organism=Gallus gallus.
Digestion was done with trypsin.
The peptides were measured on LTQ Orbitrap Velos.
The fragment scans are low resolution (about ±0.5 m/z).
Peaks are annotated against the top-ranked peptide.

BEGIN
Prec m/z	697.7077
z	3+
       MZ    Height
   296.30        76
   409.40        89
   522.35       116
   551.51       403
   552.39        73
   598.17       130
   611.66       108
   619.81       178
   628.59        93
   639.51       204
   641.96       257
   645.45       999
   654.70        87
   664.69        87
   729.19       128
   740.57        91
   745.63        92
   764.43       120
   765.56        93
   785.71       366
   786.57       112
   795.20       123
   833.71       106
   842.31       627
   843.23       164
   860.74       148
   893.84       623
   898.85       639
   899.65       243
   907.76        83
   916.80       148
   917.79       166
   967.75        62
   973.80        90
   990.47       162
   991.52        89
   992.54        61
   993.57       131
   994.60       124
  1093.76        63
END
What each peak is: [(740.57, "y(6)"), (664.69, "y(11)++"), (729.19, "y(12)++"), (785.71, "y(13)++"), (842.31, "y(14)++"), (898.85, "y(15)++"), (645.45, "y(16)+++"), (296.30, "b(3)"), (409.40, "b(4)"), (522.35, "b(5)"), (764.43, "b(7)"), (916.80, "b(16)++"), (993.57, "y(17)-H2O++"), (907.76, "b(16)-H2O++")]
Peptide: SAHLLIEEENSKLHTELK
Certainty: 0.90
PTMs: none
Molecular formula: C91H151N25O31
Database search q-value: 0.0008
Protein match: Centromere-associated protein E (CENPE, A0A8V0Z615)
Organism: Gallus gallus
Order not shown by the fragments: S1-A2, E8-K12, L13-E16, L17-K18